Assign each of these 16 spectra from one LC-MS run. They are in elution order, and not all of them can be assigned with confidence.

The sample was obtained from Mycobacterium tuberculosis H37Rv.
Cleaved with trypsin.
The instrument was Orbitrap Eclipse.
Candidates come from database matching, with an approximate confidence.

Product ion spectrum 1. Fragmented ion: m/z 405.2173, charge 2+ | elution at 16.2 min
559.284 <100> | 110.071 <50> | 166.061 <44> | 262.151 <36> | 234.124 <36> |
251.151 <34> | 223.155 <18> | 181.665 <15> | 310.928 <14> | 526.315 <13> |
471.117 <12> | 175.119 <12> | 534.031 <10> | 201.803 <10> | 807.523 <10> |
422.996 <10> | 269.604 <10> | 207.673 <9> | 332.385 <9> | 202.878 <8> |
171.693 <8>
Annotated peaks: y1 +R 175.119, y2 +S 262.151, y5 +PAE 559.284, b2 +IH 251.151, a2 223.155, imm(H) 110.071
Candidate peptides:
1) IHPAESR (confidence 0.90)
Precursor mass error: +1.1 ppm | Intensity explained: 53% | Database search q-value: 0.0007 | Protein: DNA ligase C (ligC, L0TDE1) | Organism: Mycobacterium tuberculosis | Order taken from the database: I1-H2, P3-E5

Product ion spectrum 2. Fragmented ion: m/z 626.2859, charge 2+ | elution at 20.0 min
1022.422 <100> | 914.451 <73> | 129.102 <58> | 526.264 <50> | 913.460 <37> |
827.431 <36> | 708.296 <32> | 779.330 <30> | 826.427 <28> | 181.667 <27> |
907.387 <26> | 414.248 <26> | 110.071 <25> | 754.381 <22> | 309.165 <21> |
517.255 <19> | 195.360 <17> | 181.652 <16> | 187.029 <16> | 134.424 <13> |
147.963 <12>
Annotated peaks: y6 708.296, y7 +A 779.330, y8 +Q 907.387, y9 +D 1022.422, b5-H2O 526.264
Candidate peptides:
1) TKDQAGEMSER (confidence 0.90)
Precursor mass error: +0.9 ppm | Intensity explained: 35% | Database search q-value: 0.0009 | Protein: Probable uroporphyrin-III C-methyltransferase HemD (Uroporphyrinogen III methylase) (Urogen III methylase) (SUMT) (Urogen III methylase) (UROM) (hemD, Q6MX34) | Organism: Mycobacterium tuberculosis | Order taken from the database: T1-K2, G6-R11

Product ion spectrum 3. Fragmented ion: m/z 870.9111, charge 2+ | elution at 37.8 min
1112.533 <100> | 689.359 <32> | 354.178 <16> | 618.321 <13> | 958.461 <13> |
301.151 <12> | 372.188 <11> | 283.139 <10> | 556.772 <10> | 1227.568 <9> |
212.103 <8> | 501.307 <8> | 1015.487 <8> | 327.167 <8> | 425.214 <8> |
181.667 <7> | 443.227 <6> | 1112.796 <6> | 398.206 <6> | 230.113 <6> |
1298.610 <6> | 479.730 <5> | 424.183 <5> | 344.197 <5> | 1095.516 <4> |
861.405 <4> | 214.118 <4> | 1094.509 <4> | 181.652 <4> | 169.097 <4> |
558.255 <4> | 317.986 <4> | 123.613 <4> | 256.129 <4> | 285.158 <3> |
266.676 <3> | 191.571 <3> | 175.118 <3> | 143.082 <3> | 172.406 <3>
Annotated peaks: y1 +R 175.118, y6 618.321, y7 +A 689.359, y9 +GD 861.405, y10 +P 958.461, y10++ 479.730, y11 +G 1015.487, y12 +P 1112.533, y12++ 556.772, y13 +D 1227.568, y14 +A 1298.610, b3 +ASA 230.113, b4 +A 301.151, b5 +A 372.188, b6 +A 443.227, y12-H2O 1094.509, y12-NH3 1095.516, b3-H2O 212.103, b4-H2O 283.139, b5-H2O 354.178, b6-H2O 425.214, int(AA) 143.082, int(AP) 169.097, int(AAA) 214.118, int(AAAA) 285.158, int(PGPGD) 424.183
Candidate peptides:
1) ASAAAAADPGPGDAPTSASR (confidence 0.99)
Precursor mass error: +0.1 ppm | Intensity explained: 82% | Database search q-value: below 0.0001 | Protein: Bifunctional NAD(P)H-hydrate repair enzyme Nnr (nnr, P9WF11) | Organism: Mycobacterium tuberculosis | Order taken from the database: A1-A3, G12-D13, P15-S19

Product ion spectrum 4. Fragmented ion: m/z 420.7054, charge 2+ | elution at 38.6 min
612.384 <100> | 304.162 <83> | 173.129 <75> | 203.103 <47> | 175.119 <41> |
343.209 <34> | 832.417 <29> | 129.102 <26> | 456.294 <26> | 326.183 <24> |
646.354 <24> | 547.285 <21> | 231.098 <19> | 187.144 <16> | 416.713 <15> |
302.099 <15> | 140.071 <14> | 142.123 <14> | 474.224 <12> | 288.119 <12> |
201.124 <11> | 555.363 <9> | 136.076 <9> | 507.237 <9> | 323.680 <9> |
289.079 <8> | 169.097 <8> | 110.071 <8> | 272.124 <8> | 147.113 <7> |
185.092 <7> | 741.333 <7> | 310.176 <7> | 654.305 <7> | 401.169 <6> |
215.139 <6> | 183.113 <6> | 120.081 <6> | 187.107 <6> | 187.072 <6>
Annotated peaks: y1 +R 175.119, y4 +AC(+57.02)T 507.237, y5 +F 654.305, y6 +S 741.333, b2 +VS 187.107, b2-H2O 169.097, imm(F) 120.081
Candidate peptides:
1) VSFAC(+57.02)TR (confidence 0.90)
Precursor mass error: +0.3 ppm | Intensity explained: 10% | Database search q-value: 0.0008 | Protein: DUF1707 domain-containing protein (Rv2862c, I6Y1W7) | Organism: Mycobacterium tuberculosis | Order taken from the database: A4-T6

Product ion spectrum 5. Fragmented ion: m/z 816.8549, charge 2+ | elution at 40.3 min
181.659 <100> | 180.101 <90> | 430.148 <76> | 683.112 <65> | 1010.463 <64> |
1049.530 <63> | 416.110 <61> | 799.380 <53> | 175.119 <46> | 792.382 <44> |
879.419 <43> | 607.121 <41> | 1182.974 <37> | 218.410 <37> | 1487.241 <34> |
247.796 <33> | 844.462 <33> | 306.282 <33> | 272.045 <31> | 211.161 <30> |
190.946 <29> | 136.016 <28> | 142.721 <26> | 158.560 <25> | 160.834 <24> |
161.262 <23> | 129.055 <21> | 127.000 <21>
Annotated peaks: y1 +R 175.119, y7 792.382, y8 +S 879.419, y9 +M 1010.463
Candidate peptides:
1) LM(+15.99)TNM(+15.99)MSSSTVQDR (confidence 0.80)
2) LMTNM(+15.99)M(+15.99)SSSTVQDR (confidence 0.10)
Positional isomers that this scan does not fully resolve.
Protein: L-gulono-1,4-lactone dehydrogenase (Rv1771, P9WIT3) | Organism: Mycobacterium tuberculosis

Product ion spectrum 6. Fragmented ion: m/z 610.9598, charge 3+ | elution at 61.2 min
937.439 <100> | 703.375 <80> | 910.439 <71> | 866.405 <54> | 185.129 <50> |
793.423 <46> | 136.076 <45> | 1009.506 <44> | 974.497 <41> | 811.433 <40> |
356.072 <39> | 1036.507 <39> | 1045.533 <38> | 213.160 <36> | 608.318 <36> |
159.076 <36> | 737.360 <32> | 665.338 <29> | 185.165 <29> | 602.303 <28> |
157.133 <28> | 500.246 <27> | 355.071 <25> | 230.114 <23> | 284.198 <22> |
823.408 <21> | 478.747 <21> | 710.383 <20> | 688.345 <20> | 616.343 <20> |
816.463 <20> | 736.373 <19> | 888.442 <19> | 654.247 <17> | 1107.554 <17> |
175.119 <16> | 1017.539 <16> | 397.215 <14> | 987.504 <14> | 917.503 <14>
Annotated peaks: y1 +R 175.119, y5 616.343, y6 +S 703.375, y7 +I 816.463, y8 +T 917.503, b6 654.247, imm(Y) 136.076
Candidate peptides:
1) QHSDEGPYTISAEQIR (confidence 0.90)
Precursor mass error: +1.7 ppm | Intensity explained: 16% | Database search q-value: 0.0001 | Protein: Probable short-chain type dehydrogenase/reductase (Rv1882c, O07749) | Organism: Mycobacterium tuberculosis | Order taken from the database: Q1-G6, P7-Y8, A12-I15
Probable co-eluting peptide: IAVAEETAFNR (2+), giving b2 185.129, b3 284.198, y5 608.318, y6 737.360, y7 866.405, y8 937.439, y9 1036.507

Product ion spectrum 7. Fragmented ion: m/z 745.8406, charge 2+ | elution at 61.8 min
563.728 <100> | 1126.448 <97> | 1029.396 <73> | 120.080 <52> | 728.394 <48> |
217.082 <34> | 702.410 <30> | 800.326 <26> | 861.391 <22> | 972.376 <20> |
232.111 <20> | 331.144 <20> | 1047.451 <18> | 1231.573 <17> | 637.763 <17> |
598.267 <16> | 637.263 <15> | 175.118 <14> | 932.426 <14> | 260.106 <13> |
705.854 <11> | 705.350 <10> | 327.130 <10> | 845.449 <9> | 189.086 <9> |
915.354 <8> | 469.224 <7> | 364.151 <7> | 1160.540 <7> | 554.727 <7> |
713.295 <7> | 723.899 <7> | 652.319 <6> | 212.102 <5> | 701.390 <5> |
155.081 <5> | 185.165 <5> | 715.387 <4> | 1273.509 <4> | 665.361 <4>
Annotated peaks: y1 +R 175.118, y8 861.391, y9 +A 932.426, y10 +D 1047.451, y11 +I 1160.540, y12 +A 1231.573, b2 +C(+57.02)V 260.106, b3 +A 331.144, a2 232.111
Candidate peptides:
1) C(+57.02)VAIDAPGC(+57.02)GLSDR (confidence 0.90)
Precursor mass error: +0.9 ppm | Intensity explained: 18% | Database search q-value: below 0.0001 | Protein: AB hydrolase-1 domain-containing protein (Rv1190, O86348) | Organism: Mycobacterium tuberculosis | Order taken from the database: C1-V2, P7-D13
Probable co-eluting peptide: TDFPGGDSDEMYR (2+), giving b2 217.082, b3 364.151, y3 469.224, y4 598.267, y5 713.295, y6 800.326, y7 915.354, y8 972.376, y9 1029.396, y10 1126.448, y11 1273.509

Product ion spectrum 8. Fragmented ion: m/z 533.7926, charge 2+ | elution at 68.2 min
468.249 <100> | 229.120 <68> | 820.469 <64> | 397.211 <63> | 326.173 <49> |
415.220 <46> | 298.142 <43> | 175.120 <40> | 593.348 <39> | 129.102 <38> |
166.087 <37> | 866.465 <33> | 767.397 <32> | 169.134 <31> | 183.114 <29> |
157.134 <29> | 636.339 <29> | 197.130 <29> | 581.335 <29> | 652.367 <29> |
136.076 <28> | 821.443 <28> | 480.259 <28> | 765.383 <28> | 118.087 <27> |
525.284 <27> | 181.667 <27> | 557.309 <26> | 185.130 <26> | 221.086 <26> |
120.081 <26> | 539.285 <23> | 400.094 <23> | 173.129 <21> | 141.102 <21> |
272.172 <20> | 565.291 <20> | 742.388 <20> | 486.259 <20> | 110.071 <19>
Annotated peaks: y1 +V 118.087, y4 +PAE 415.220, y5 +A 486.259, b2 +LA 185.130, b6 581.335, b7 +A 652.367, b9 +PA 820.469, y2-H2O 229.120, y4-H2O 397.211, y5-H2O 468.249, y6-H2O 539.285, y8-H2O 767.397, a2 157.134, parent-NH3++ 525.284, int(PV-CO) 169.134, int(PV) 197.130, int(PAE) 298.142, int(PVE) 326.173
Candidate peptides:
1) LAPVEAAPAEV (confidence 0.99)
Precursor mass error: +0.0 ppm | Intensity explained: 55% | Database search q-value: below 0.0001 | Protein: Hydrophilic compounds import ATP-binding/permease protein BacA (bacA, P9WQI9) | Organism: Mycobacterium tuberculosis | Order taken from the database: L1-A2, P3-A6, P8-A9

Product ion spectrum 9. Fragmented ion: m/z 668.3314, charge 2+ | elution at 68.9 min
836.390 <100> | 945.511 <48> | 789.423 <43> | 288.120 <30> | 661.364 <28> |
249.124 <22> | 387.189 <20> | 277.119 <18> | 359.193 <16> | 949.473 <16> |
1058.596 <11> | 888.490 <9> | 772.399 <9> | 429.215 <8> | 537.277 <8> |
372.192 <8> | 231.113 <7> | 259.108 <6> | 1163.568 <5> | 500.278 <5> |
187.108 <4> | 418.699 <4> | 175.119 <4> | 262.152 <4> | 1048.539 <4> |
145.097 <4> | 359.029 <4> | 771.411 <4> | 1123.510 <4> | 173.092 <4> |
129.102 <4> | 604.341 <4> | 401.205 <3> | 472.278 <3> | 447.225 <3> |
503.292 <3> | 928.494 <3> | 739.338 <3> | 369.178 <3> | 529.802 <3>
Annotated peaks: y1 +R 175.119, y2 +S 262.152, y5 +FAG 537.277, y7 +SD 739.338, y8 +P 836.390, y8++ 418.699, y9 +I 949.473, y10 +V 1048.539, y11 +D 1163.568, b2 +TA 173.092, b3 +D 288.120, b4 +V 387.189, b4-H2O 369.178, a2 145.097, a4 359.193
Candidate peptides:
1) TADVIPSDFAGSR (confidence 0.99)
Precursor mass error: +1.2 ppm | Intensity explained: 46% | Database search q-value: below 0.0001 | Protein: Probable sulfatase (atsG, Q6MX51) | Organism: Mycobacterium tuberculosis | Order taken from the database: T1-A2, S7-D8, F9-G11
Probable co-eluting peptide: EFIGVQGTQLSR (2+), giving b2 277.119, b4 447.225, y4 503.292, y5 604.341, y6 661.364, y7 789.423, y8 888.490, y9 945.511, y10 1058.596

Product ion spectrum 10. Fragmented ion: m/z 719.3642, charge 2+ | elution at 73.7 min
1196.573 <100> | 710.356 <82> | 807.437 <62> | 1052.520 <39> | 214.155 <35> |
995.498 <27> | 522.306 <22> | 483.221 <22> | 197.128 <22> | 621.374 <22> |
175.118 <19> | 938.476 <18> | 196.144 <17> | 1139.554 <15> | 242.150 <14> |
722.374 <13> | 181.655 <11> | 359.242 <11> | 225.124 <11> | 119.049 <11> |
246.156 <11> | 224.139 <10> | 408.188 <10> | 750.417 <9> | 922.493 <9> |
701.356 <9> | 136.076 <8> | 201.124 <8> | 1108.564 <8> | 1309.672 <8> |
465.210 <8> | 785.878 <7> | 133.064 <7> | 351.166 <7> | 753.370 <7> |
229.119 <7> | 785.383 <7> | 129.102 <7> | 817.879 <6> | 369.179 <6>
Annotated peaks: y1 +R 175.118, y2 +A 246.156, y3 +L 359.242, y4 +Y 522.306, y5 +V 621.374, y6 +E 750.417, y7 +G 807.437, y8 +M 938.476, y9 +G 995.498, y10 +G 1052.520, y11 +S 1139.554, y12 +G 1196.573, y13 +L 1309.672, b2 +QL 242.150, b2-H2O 224.139, b2-NH3 225.124, b4-NH3 369.179, b6-NH3 483.221, a2 214.155, parent-H2O++ 710.356, int(EV-CO) 201.124, int(EV) 229.119, imm(Y) 136.076
Candidate peptides:
1) QLGSGGMGEVYLAR (confidence 0.99)
Precursor mass error: +3.9 ppm | Intensity explained: 77% | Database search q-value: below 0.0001 | Protein: Serine/threonine-protein kinase PknF (pknF, P9WI75) | Organism: Mycobacterium tuberculosis | Order taken from the database: none

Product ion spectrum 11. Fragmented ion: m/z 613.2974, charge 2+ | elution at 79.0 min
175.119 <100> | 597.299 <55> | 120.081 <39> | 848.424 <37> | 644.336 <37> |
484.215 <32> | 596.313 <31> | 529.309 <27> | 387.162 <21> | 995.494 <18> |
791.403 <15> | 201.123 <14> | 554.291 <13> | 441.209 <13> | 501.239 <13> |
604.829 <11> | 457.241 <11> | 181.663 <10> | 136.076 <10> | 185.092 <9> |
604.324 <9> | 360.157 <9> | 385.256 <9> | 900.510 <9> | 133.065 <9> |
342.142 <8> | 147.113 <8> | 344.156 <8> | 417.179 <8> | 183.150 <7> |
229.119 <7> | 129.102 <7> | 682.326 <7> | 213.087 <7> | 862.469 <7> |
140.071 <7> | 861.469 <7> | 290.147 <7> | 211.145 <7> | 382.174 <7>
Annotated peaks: y1 +R 175.119, y3 +PI 385.256, y5 +GS 529.309, y6 +D 644.336, y7 +F 791.403, y8 +G 848.424, y9 +F 995.494, b2-H2O 213.087, b3-H2O 360.157, b4-H2O 417.179, int(PI-CO) 183.150, int(SP) 185.092, int(PI) 211.145, imm(F) 120.081
Candidate peptides:
1) ETFGFDGSPIR (confidence 0.99)
Precursor mass error: +2.2 ppm | Intensity explained: 49% | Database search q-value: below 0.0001 | Protein: GTPase Der (der, P9WNL3) | Organism: Mycobacterium tuberculosis | Order taken from the database: E1-T2, G7-S8, P9-I10

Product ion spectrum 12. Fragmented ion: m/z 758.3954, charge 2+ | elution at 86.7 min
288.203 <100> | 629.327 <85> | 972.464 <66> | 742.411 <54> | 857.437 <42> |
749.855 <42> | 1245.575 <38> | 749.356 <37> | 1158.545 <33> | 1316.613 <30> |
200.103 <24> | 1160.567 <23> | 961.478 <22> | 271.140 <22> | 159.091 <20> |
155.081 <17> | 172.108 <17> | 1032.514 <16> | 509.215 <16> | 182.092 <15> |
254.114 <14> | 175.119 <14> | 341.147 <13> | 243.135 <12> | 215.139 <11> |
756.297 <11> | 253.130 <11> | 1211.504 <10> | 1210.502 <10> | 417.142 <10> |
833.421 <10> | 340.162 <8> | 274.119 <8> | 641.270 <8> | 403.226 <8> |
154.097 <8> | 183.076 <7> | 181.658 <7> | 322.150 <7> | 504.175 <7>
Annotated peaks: y1 +R 175.119, y7 833.421, y9 +GA 961.478, y10 +A 1032.514, y12 +GA 1160.567, b2 +EL 243.135, a2 215.139
Candidate peptides:
1) ELIGAAGASLTEMPR (confidence 0.90)
Precursor mass error: -0.0 ppm | Intensity explained: 12% | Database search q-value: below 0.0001 | Protein: Probable iron-sulfur-binding reductase (Rv0338c, O33268) | Organism: Mycobacterium tuberculosis | Order taken from the database: E1-L2, G4-A5, G7-A8, S9-P14
Probable co-eluting peptide: QAASWDDLPEDIR (2+), giving b2 200.103, b3 271.140, y2 288.203, y5 629.327, y6 742.411, y7 857.437, y8 972.464, y9 1158.545, y10 1245.575, y11 1316.613

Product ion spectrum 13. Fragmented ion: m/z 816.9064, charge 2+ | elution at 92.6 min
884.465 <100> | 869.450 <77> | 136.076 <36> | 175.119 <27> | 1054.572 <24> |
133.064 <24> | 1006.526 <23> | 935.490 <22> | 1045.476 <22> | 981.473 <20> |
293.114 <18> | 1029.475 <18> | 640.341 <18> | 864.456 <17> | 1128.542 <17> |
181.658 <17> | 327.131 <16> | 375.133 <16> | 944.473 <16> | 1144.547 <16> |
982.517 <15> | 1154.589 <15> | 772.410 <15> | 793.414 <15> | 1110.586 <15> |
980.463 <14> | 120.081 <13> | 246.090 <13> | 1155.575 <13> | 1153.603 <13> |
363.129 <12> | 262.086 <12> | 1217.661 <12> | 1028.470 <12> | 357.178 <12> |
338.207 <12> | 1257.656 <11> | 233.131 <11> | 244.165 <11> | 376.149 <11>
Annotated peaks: y1 +R 175.119, y7 772.410, y8 +P 869.450, y9 +L 982.517, y11 +GA 1110.586, y12 +F 1257.656, b3 +M(+15.99)LD 376.149, a2 233.131, int(EIN) 357.178, imm(F) 120.081
Candidate peptides:
1) M(+15.99)LDFGALPPEINSGR (confidence 0.90)
Precursor mass error: +0.3 ppm | Intensity explained: 26% | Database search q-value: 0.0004 | Protein: PPE family protein PPE32 (PPE32, P9WI05) | Organism: Mycobacterium tuberculosis | Order taken from the database: M1-D3, G5-A6, P9-G14

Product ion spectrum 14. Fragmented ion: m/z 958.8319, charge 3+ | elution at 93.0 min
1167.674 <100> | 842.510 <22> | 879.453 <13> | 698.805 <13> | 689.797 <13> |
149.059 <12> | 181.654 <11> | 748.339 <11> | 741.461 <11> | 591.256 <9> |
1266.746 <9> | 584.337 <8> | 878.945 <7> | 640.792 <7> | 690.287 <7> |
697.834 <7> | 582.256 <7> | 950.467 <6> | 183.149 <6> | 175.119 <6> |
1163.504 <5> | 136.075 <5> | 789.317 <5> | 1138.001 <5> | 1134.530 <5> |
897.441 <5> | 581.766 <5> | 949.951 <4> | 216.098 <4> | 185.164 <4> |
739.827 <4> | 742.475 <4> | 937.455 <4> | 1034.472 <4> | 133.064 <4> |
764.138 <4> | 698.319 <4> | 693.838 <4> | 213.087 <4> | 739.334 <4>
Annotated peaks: y1 +R 175.119, y7 741.461, y8 +T 842.510, y11 +PID 1167.674, y11++ 584.337, y12 +V 1266.746, b2 +TN 216.098, b10 1034.472, b11++ +Q 581.766, b13++ +SM(+15.99) 698.805, b14++ +V 748.339, b13-H2O++ 689.797, b13-NH3++ 690.287, b14-H2O++ 739.334, b14-NH3++ 739.827, b18-H2O++ 950.467, int(PD) 213.087
Candidate peptides:
1) TNPDAAAHQQQSM(+15.99)VLVPIDTPGVTIVR (confidence 0.90)
Precursor mass error: +1.2 ppm | Intensity explained: 62% | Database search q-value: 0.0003 | Protein: Probable acyl-CoA dehydrogenase FadE2 (fadE2, P96831) | Organism: Mycobacterium tuberculosis | Order taken from the database: T1-N2, P3-Q10, S12-M13, P17-D19, P21-V26

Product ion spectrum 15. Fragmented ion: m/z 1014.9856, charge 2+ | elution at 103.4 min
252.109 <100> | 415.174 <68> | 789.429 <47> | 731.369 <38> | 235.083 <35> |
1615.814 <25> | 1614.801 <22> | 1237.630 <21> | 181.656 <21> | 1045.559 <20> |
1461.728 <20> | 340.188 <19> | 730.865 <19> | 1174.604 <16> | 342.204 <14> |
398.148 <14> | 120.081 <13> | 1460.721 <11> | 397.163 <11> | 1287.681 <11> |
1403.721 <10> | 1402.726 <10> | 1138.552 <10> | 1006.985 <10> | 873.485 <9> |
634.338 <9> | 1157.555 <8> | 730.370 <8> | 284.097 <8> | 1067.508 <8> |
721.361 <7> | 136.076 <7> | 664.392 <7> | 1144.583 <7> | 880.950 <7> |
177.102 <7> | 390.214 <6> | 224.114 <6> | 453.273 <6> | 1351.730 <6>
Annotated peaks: y4 390.214, y8 873.485, y10 +AT 1045.559, y11 +E 1174.604, y12 +I 1287.681, y13 +D 1402.726, y15 +PD 1614.801, b2 +NH 252.109, b3 +Y 415.174, b2-NH3 235.083, b3-H2O 397.163, b3-NH3 398.148, a2 224.114, imm(Y) 136.076, y13 isotope 1403.721, y15 isotope 1615.814
Candidate peptides:
1) NHYPDDIEATIQEITGGR (confidence 0.90)
Precursor mass error: +0.9 ppm | Intensity explained: 53% | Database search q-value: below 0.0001 | Protein: Long-chain-fatty-acid--AMP ligase FadD26 (fadD26, P9WQ43) | Organism: Mycobacterium tuberculosis | Order taken from the database: N1-H2, P4-D5, A9-T10, I11-I14, T15-R18

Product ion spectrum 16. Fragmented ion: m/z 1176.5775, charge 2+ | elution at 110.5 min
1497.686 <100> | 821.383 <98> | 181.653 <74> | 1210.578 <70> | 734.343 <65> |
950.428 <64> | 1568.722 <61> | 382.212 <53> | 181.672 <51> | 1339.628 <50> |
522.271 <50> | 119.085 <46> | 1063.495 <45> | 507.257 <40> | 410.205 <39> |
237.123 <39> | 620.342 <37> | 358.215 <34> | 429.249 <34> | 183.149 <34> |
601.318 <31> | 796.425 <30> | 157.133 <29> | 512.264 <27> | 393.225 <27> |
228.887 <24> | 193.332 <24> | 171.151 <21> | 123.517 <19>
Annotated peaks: y3 +FAR 393.225, y4 +E 522.271, y6 +PD 734.343, y7 +S 821.383, y8 +E 950.428, y9 +I 1063.495, y10 +F 1210.578, y11 +E 1339.628, y13 +GT 1497.686, y14 +A 1568.722, b5-NH3 410.205, b6-NH3 507.257, b7-NH3 620.342, a2 157.133, int(PLF) 358.215, int(GNPL) 382.212, int(PLFA) 429.249
Candidate peptides:
1) ALAGNPLFAGTEFIESPDEFAR (confidence 0.90)
Precursor mass error: -1.2 ppm | Intensity explained: 68% | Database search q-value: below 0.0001 | Protein: Probable malate:quinone oxidoreductase (mqo, P9WJP5) | Organism: Mycobacterium tuberculosis | Order taken from the database: A1-F8, G10-T11, P17-D18, F20-R22